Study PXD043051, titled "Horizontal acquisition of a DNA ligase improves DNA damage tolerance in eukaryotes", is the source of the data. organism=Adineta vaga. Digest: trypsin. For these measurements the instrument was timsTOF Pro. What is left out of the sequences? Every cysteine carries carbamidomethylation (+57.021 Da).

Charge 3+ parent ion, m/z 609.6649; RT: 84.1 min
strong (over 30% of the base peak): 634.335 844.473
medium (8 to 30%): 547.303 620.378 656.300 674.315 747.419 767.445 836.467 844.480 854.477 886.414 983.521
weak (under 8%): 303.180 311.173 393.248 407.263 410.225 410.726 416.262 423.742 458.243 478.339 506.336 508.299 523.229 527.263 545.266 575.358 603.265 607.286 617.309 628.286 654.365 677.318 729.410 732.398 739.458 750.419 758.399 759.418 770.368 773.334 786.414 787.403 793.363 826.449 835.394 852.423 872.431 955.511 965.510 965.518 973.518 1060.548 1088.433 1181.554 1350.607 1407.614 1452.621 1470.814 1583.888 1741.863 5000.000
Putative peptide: IPVPVNFSEPLSMLQR
Chance of being right: 0.99
Modifications: none | Monoisotopic mass: 1825.9760 Da | Precursor error: -1.7 ppm | Backbone bonds with an ion: 11 of 15
Fragment assignments: y2 303.18 | int PVN 311.17 | int PVPV 393.25 | b4 407.26 | y3 416.26 | int PVNF 458.24 | a5 478.34 | b5 506.34 | y4 547.30 | y5-NH3 617.31 | b6 620.38 | y5 634.34 | int PVPVNF 654.37 | int PVNFSE 674.32 | y6-H2O 729.41 | y6 747.42 | b7-NH3 750.42 | b7 767.45 | b8-H2O 836.47 | y7 844.47 | b8 854.48 | y8-H2O 955.51 | b9-H2O 965.51 | y8 973.52 | b9 983.52 | y9 1060.55